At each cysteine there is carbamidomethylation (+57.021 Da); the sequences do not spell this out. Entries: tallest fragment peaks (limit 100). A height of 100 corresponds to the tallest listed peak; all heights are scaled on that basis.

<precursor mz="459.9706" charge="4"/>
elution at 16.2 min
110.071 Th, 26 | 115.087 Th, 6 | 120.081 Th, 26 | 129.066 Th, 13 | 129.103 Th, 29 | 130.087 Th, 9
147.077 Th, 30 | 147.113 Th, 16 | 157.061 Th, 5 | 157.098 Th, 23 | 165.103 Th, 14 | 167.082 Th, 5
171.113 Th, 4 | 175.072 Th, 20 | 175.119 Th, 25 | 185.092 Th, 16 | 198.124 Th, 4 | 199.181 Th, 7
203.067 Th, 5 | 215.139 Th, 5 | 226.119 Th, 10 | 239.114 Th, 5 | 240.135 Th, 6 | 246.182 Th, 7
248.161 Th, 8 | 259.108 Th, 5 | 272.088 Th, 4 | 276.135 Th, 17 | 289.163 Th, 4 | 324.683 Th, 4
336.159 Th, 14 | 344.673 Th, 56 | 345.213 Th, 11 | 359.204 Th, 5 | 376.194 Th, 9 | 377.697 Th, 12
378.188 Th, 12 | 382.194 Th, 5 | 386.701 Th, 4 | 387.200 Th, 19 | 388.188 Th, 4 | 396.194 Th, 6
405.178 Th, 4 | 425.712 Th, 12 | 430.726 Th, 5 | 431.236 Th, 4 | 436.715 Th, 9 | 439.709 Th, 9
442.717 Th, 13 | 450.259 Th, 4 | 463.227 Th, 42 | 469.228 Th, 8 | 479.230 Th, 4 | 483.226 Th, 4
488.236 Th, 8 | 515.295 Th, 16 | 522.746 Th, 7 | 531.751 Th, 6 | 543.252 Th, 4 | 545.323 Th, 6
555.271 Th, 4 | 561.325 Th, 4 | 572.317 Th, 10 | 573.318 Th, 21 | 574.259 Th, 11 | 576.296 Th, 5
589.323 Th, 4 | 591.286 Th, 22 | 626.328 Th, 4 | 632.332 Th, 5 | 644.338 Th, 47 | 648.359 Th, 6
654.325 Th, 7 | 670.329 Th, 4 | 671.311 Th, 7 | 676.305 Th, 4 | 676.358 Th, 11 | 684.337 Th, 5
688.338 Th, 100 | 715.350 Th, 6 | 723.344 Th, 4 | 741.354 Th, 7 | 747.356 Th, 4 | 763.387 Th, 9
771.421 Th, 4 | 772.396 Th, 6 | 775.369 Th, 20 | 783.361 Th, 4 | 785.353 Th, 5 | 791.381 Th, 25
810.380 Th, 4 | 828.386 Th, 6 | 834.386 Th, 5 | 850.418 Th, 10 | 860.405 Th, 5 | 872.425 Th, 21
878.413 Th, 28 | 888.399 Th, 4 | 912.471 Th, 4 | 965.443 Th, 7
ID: SSDSPRPTHPSPQSSNR
Chance of being right: 0.99
Not ruled out: none found
Modified residues: none
Formula: C73H117N27O29
Calculated mass: 1835.8511 Da
Mass error: +1.2 ppm
Matched intensity: 47%
Cleavages seen: 10 of 16
Protein: Calmodulin-regulated spectrin-associated protein 2 (CAMSAP2, Q08AD1)
Species: Homo sapiens
Neutral mass: 1835.853 Da
Order taken from the database: D3-T8
Fragment assignments:
688.338 y6
344.673 y6^2+
463.227 y4
147.077 a2
110.071 imm H
175.119 y1
157.098 int(SP-CO)
591.286 y5
872.425 y8
175.072 b2
775.369 y7
185.092 int(SP)
336.159 y6-NH3^2+
574.259 y5-NH3
226.119 int(PQ)
376.194 y3
436.715 y8^2+
671.311 y6-NH3
965.443 b9
522.746 b10-H2O^2+
828.386 b8
531.751 b10^2+
157.061 b2-H2O
239.114 int(TH)
203.067 int(SD)
167.082 int(SP-H2O)
272.088 b3-H2O
198.124 int(PQ-CO)
388.188 y7^2+
810.380 b8-H2O
289.163 y2
670.329 y6-H2O
589.323 int(PRPTH)
483.226 b9^2+

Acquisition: The sample was taken from Homo sapiens. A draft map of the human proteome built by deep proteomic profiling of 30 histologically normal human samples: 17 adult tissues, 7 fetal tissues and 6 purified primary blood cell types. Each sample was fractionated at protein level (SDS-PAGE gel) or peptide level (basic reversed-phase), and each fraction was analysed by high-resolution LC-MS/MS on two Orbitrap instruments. The sample: clinical group: histologically normal; time: adult; material: frontal cortex; extract: basic reversed-phase peptide fractionation; method: basic reversed-phase fractionation, LTQ Orbitrap Elite; fraction: 12. Fragmentation used: HCD.